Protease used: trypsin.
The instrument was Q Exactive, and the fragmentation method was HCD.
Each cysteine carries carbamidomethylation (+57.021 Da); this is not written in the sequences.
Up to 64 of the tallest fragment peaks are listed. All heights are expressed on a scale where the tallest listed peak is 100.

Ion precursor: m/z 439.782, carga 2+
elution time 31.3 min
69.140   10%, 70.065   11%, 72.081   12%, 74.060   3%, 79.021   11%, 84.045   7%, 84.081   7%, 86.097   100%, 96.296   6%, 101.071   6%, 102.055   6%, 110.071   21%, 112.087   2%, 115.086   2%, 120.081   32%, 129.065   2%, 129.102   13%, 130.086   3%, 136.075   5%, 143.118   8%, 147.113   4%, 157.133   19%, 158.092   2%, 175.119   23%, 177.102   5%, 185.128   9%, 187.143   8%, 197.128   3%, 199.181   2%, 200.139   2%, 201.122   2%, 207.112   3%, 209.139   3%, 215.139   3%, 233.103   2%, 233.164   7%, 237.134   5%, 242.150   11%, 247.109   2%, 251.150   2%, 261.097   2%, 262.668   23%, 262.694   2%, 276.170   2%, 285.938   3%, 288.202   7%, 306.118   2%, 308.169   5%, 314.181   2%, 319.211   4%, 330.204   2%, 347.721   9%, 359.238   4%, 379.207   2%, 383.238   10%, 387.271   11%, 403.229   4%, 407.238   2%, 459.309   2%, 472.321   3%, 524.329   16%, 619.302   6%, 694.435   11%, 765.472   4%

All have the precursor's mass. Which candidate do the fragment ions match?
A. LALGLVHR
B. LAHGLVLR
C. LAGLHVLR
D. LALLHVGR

Answer C: LAGLHVLR. Count the b and y ions that match: 8 for A, 9 for B, 12 for C and 6 for D.

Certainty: 99%
Assignments:
* 72.081 = imm(V)
* 86.097 = imm(L/I)
* 101.071 = int(AG-CO)
* 110.071 = imm(H)
* 112.087 = imm(R-NH3)
* 129.065 = int(AG)
* 157.133 = a2
* 158.092 = y1-NH3
* 175.119 = y1
* 185.128 = b2
* 209.139 = int(HV-CO)
* 237.134 = int(HV)
* 242.150 = b3
* 251.150 = int(LH)
* 262.668 = y4^2
* 288.202 = y2
* 308.169 = int(GLH)
* 319.211 = y5^2
* 347.721 = y6^2
* 379.207 = int(AGLH)
* 383.238 = y7^2
* 387.271 = y3
* 407.238 = int(GLHV)
* 524.329 = y4
* 694.435 = y6
* 765.472 = y7